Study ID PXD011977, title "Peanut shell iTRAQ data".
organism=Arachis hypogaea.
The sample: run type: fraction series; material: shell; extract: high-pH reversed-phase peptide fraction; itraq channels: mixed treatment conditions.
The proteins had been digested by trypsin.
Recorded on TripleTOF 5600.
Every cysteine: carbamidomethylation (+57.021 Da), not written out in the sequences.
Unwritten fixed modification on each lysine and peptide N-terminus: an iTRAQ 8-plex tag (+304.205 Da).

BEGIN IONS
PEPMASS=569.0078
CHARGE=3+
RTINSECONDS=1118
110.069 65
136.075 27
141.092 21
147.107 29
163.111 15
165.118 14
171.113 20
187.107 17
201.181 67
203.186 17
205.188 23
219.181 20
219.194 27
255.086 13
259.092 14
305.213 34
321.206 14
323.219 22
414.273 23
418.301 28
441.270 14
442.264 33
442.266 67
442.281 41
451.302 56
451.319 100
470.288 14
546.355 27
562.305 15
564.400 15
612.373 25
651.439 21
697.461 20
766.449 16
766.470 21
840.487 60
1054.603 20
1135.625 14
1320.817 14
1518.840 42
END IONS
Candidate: HIGIDVNSIK picked at isotope +1 80%; or HIGIN(+0.98)VN(+0.98)SIK 5%
More than one peptide fits the precursor and some of the fragments.
Fragment annotation (first sequence): 110.069: H immonium, 305.213: whole tag, 414.273: a1, 442.266: b1, 451.319: y1, 470.288: b6 2+, 562.305: b8-NH3 2+, 564.400: y2, 612.373: b3, 651.439: y3, 840.487: b5